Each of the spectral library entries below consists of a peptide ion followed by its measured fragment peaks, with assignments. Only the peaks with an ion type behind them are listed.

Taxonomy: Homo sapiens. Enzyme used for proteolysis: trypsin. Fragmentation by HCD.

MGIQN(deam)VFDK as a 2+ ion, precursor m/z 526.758
120.0806 [267] = imm(F)
129.1020 [269] = y1-18
130.0864 [96] = y1-17
147.1126 [344] = y1
161.0746 [69] = a2
189.0694 [547] = b2
242.1505 [81] = IQ internal
262.1391 [584] = y2
302.1536 [116] = b3
409.2084 [842] = y3
508.2792 [686] = y4
623.3033 [970] = y5
733.3521 [346] = y6-18
734.3369 [999] = y6-17
751.3622 [358] = y6
864.4382 [95] = y7
921.4658 [995] = y8
Probability: 99%

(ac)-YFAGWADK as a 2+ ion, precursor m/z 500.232
120.0808 [247] = imm(F)
129.1024 [275] = y1-18
130.0863 [189] = y1-17
136.0758 [288] = imm(Y)
147.1130 [280] = y1
159.0919 [290] = imm(W)
244.1081 [82] = GW internal
244.1283 [37] = y2-18
262.1400 [305] = y2
315.1453 [196] = AGW internal
325.1549 [999] = a2
333.1770 [244] = y3
353.1498 [169] = b2
373.1514 [38] = WAD internal
386.1825 [49] = AGWA internal
424.1866 [83] = b3
430.1719 [30] = GWAD internal
481.2073 [67] = b4
519.2568 [75] = y4
576.2778 [139] = y5
647.3149 [295] = y6
Probability: 99%

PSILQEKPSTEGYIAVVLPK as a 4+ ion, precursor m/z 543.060
129.1023 [117] = y1-18
136.0757 [786] = imm(Y)
143.1178 [112] = AV-28 internal
147.1128 [86] = y1
171.1128 [115] = AV internal
185.0919 [129] = b2
201.1231 [89] = SI internal
226.1551 [109] = y2-18
244.1655 [798] = y2
270.1812 [251] = a3
280.1651 [121] = b3-18
298.1758 [201] = b3
357.2491 [213] = y3
383.2651 [157] = a4
411.2593 [155] = b4
456.3178 [327] = y4
539.3194 [139] = b5
555.3860 [402] = y5
625.3298 [72] = b12-18^2
626.4231 [999] = y6
634.3295 [374] = b12^2
668.3635 [197] = b6
706.8608 [70] = b13-18^2
715.8657 [139] = b13^2
739.5048 [213] = y7
796.4612 [77] = b7
Probability: 99%

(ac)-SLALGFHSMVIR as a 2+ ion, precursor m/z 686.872
110.0715 [77] = imm(H)
120.0809 [70] = imm(F)
157.1335 [31] = LA-28 internal
175.1189 [161] = y1
185.1283 [37] = LA internal
215.1388 [65] = a2
225.1230 [498] = b2-18
242.1490 [31] = ALG internal
243.1336 [609] = b2
285.1336 [44] = FH internal
286.1761 [44] = a3
288.2029 [51] = y2
314.1706 [878] = b3
362.6999 [36] = y6-18^2
371.7048 [138] = y6^2
387.2695 [36] = y3
427.2544 [135] = b4
445.2403 [49] = y7^2
473.7494 [170] = y8^2
484.2764 [145] = b5
518.3122 [74] = y4
530.2922 [216] = y9^2
565.8094 [154] = y10^2
605.3438 [290] = y5
622.3521 [80] = y11^2
677.8657 [61] = p-18^2
678.3703 [62] = p-18^2+i
742.4022 [432] = y6
768.4067 [43] = b7
889.4695 [230] = y7
929.4695 [39] = y8-17
946.4918 [999] = y8
1059.5756 [416] = y9
1130.6105 [197] = y10
Probability: 99%